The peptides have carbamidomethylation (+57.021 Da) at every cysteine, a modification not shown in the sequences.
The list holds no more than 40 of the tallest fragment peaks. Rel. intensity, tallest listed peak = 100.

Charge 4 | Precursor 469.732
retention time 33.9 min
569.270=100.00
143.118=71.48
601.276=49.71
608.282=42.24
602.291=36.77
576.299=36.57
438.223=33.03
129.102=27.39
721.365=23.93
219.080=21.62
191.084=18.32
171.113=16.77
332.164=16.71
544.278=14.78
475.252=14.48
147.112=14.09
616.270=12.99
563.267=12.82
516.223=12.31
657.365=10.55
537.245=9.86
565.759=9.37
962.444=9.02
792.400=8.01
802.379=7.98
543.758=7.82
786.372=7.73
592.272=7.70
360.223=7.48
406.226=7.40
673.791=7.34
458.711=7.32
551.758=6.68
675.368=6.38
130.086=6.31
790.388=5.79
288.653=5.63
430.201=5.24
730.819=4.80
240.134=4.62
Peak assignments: y1 +K at 147.112, y3 +NV at 360.223, y4 +D at 475.252, y5 +T at 576.299, y5²⁺ at 288.653, y6 +V at 675.368, y7 +D at 790.388, y9 +GD at 962.444, y16³⁺ at 569.270, y17³⁺ +V at 602.291, b2 +AV at 171.113, b8 at 786.372, b11²⁺ +KGD at 543.758, b12²⁺ +D at 601.276, y1-H2O at 129.102, y1-NH3 at 130.086, y6-H2O at 657.365, b12-H2O²⁺ at 592.272, a2 at 143.118, int TRGD at 430.201
Peptide candidates:
* AVTRGDGEKGDDVTDNVK	very high, 99%
PTMs: none
Matched intensity: 61%
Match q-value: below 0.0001
Observed mass: 1874.899 Da
Stretches of unproven order: T3-E8, G10-D11, N16-V17
Probably mixed in: M[+15.9949]AIANTM[+15.9949]R, charge 2, m/z 470.22; its peaks: b2 at 219.080, b3 at 332.164, y4 at 537.245, y5 at 608.282, y6 at 721.365, y7 at 792.400

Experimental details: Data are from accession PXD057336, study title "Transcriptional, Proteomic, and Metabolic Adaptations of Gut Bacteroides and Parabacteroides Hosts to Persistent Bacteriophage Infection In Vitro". Proteins were digested with trypsin. The spectra come from Orbitrap Exploris 480, and fragmentation was by HCD.